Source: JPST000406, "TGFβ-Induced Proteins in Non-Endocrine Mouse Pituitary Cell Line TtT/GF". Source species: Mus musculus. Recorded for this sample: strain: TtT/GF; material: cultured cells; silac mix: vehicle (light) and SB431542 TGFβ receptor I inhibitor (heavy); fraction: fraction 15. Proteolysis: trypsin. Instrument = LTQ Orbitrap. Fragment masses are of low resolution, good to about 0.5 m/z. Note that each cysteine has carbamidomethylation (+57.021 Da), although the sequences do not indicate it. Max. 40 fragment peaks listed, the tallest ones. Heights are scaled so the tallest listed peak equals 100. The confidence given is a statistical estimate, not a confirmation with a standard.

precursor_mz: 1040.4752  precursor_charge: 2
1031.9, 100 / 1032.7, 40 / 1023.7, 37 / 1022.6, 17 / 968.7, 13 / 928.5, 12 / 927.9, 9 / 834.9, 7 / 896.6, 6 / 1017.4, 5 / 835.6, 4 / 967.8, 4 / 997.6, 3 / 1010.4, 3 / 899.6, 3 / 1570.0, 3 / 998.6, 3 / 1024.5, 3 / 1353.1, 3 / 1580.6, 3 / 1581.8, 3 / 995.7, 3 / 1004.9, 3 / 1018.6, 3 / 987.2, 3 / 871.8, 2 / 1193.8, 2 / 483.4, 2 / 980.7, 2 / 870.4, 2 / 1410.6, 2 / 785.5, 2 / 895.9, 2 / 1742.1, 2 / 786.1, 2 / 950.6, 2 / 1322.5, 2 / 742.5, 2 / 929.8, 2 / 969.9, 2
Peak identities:
mz,ion
742.5,y6
870.4,y7
785.5,y13 2+
899.6,y15 2+
927.9,y16 2+
967.8,y17-H2O 2+
1193.8,b11-NH3
1031.9,p-H2O 2+
Proposed peptide: QPGEVCGPTHFQCVSTNR[Label:13C(6)]
Estimated confidence: 0.99
Chemical formula: C79[13C]6H132N28O29S2 | Calculated monoisotopic mass: 2078.9358 Da | Precursor error: +0.0 ppm | Bond coverage: 5 of 17 | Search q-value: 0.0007 | From protein: Basement membrane-specific heparan sulfate proteoglycan core protein (Hspg2, Q05793) | Position in protein: 363-380 | Protein's organism: Mus musculus | Precursor neutral mass: 2078.936 Da | Order taken from the database: Q1-P2, E4-V5, C6-F11, C13-R18